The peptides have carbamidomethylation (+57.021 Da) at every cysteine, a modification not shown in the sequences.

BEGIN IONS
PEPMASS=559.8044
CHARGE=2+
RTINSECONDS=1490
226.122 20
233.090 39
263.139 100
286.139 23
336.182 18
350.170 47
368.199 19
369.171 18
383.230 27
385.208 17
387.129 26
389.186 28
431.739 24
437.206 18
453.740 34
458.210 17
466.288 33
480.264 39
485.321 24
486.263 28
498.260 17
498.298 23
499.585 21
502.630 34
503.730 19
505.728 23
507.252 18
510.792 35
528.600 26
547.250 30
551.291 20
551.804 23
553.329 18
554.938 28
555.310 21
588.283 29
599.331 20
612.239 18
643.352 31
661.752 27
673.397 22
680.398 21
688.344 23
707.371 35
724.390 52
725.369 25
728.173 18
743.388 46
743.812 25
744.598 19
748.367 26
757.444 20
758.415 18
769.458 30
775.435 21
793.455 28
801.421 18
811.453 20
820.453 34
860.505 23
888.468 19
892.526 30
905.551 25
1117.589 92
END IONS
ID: LGVDAVTLSPF
ID confidence: weak
Could also be: none in contention
Peak annotations:
263.139  y2+
350.170  y3+
769.458  b8+
555.310  b6+
551.291  precursor-NH3++
385.208  b4+

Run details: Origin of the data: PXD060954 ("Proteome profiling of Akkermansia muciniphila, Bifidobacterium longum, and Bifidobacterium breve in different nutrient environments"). Sample source (organism): Akkermansia muciniphila ATCC BAA-835. Conditions of this sample: strain: ATCC BAA-835; treatment: monoculture; medium: BHI base medium; material: cell pellet; time: 24 h. Peptides were produced with trypsin as the protease. Instrument used: timsTOF Pro.